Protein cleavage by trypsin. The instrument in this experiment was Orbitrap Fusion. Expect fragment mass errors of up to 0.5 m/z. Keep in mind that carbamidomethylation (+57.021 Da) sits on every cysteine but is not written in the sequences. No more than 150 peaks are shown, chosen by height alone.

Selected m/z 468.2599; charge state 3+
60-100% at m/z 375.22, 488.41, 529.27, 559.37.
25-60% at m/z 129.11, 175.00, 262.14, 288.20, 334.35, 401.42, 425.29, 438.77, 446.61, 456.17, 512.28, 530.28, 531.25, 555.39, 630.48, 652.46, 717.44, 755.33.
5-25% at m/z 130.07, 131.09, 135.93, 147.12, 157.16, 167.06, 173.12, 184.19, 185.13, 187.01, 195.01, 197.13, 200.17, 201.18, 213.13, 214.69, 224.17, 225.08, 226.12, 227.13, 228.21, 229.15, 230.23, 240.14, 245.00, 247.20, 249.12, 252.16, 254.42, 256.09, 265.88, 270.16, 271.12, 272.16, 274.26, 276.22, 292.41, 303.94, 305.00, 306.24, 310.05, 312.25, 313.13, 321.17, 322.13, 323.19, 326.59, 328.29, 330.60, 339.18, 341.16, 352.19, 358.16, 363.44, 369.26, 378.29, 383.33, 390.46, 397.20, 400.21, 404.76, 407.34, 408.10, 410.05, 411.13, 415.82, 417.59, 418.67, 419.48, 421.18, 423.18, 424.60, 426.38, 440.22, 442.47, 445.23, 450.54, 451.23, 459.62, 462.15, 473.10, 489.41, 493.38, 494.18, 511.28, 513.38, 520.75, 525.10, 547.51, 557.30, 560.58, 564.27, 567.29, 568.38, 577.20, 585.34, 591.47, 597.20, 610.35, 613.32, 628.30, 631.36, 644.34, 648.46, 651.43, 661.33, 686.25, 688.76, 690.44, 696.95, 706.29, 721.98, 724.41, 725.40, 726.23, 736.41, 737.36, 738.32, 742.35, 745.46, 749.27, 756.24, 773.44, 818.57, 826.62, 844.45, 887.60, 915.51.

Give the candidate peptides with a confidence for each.
KAQQETSAALLSR
How sure: 0.99

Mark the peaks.
y1 +R = 175.00, y2 +S = 262.14, y3 +L = 375.22, y4 +L = 488.41, y5 +A = 559.37, y6 +A = 630.48, y7 +S = 717.44, y8 +T = 818.57, b2 +KA = 200.17, b3 +Q = 328.29, b4 +Q = 456.17, b5 +E = 585.34, b6 +T = 686.25, b7 +S = 773.44, b8 +A = 844.45, b9 +A = 915.51, y4 13C = 489.41

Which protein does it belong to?
AT3G11930 protein (At3g11930, B9DG73), residues 110 to 122; it is shared, with other genes numbering 3.

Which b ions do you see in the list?
b2, b3, b4, b5, b6, b7, b8 and b9.

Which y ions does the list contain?
y1, y2, y3, y4, y5, y6, y7 and y8.

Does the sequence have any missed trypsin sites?
1 altogether: after K1.